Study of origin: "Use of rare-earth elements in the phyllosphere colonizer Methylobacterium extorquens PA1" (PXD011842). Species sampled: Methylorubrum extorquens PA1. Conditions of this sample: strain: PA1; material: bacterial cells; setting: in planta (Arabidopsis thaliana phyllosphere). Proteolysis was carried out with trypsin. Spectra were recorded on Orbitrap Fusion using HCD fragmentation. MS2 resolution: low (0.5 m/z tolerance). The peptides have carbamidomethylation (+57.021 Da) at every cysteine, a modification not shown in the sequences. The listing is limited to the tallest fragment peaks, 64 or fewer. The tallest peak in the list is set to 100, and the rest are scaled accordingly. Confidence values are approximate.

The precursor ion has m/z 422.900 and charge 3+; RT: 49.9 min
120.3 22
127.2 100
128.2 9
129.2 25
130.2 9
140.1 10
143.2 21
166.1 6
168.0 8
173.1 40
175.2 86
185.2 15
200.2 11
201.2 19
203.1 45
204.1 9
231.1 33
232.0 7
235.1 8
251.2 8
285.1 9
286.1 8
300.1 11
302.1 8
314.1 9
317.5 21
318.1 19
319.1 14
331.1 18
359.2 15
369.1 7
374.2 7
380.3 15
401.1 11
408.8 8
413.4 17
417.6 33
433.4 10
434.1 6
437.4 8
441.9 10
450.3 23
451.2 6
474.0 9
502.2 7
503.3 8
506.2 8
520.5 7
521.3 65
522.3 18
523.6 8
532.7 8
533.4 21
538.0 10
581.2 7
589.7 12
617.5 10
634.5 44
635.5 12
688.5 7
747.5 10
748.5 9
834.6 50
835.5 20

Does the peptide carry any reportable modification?
Modifications to report: none.

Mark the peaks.
175.2  y1
450.3  y3
521.3  y4
634.5  y5
747.5  y6
834.6  y7
203.1  b2
503.3  y4-H2O
408.8  y7-H2O^2+
185.2  b2-H2O
502.2  b5-H2O
538.0  b10-H2O^2+
317.5  b6^2+ or y5^2+
451.2  y3 M+1
522.3  y4 M+1
635.5  y5 M+1
835.5  y7 M+1

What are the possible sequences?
{"AMTESLLAFKR": "99%"}